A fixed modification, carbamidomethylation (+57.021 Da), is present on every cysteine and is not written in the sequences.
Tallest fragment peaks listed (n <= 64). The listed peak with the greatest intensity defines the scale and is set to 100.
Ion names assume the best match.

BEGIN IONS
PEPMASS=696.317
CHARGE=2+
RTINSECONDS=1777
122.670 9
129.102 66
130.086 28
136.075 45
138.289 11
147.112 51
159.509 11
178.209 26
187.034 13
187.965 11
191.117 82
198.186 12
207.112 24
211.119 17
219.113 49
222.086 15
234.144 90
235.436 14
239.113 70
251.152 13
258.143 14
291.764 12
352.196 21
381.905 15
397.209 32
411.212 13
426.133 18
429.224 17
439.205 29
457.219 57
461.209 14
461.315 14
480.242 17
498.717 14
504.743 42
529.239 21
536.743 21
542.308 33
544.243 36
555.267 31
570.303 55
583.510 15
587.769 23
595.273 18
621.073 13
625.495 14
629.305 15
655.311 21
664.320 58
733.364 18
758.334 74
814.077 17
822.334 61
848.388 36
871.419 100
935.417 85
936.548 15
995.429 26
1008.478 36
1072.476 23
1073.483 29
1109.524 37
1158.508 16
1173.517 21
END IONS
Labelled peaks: 147.112 y(1) +K; 234.144 y(2) +S; 397.209 y(3) +Y; 544.243 y(4) +M(+15.99); 822.334 y(6) +YD; 935.417 y(7) +L; 1072.476 y(8) +H; 536.743 y(8)^2; 1173.517 y(9) +T; 219.113 b(2) +AF; 457.219 b(4) +TH; 570.303 b(5) +L; 733.364 b(6) +Y; 848.388 b(7) +D; 995.429 b(8) +M(+15.99); 129.102 y(1)-18; 130.086 y(1)-17; 480.242 y(4)-64; 595.273 y(5)-64; 758.334 y(6)-64; 871.419 y(7)-64; 1008.478 y(8)-64; 504.743 y(8)-64^2; 1109.524 y(9)-64; 439.205 b(4)-18; 191.117 a(2); 429.224 a(4); 542.308 a(5); 664.320 parent-64^2; 211.119 int. TH-28; 239.113 int. TH; 251.152 int. HL; 352.196 int. THL; 426.133 int. YDM(+15.99); 529.239 int. HLYD; 136.075 Imm-Y; 1073.483 y(8) 13C
Match: AFTHLYDM(+15.99)YSK
Reliability: 0.99
Modifications: oxidation on M8; Elemental formula: C64H90N14O19S; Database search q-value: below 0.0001; Order not fixed by the main ion series: A1-F2

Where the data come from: Organism: Flavobacterium johnsoniae UW101. Protease used: trypsin. Note that the instrument was Orbitrap Fusion Lumos.